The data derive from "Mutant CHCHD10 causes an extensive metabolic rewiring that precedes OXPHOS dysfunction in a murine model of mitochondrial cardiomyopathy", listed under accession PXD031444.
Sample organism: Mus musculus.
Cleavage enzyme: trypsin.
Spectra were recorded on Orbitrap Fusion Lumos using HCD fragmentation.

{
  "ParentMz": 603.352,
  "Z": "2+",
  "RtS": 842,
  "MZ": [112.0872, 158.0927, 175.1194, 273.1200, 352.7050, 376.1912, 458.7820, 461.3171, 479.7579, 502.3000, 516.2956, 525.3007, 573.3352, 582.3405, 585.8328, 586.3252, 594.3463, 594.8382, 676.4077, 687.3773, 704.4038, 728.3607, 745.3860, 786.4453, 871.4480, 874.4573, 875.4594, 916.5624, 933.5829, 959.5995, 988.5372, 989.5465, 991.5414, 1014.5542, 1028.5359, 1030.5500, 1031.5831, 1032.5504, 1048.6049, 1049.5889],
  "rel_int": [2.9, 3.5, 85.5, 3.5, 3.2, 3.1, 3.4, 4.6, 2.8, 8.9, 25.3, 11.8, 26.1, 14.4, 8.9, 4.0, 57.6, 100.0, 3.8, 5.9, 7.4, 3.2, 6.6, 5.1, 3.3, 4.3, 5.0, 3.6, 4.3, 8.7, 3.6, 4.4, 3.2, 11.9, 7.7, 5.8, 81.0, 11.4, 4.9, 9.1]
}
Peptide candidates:
#1 [TMTpro]-RNEVLDR: strong
Species: Mus musculus
Order not shown by the fragments: N2-E3, V4-L5
Fragment annotation: 112.0872: imm(R-NH3), 158.0927: y1-NH3, 175.1194: y1, 273.1200: y2-NH3, 458.7820: b5²⁺, 461.3171: b1, 502.3000: y4, 516.2956: b6²⁺, 594.3463: parent-H2O²⁺, 594.8382: parent-NH3²⁺, 676.4077: a3, 687.3773: b3-NH3, 704.4038: b3, 728.3607: y6-NH3, 745.3860: y6, 786.4453: b4-NH3, 916.5624: b5, 1014.5542: b6-NH3, 1031.5831: b6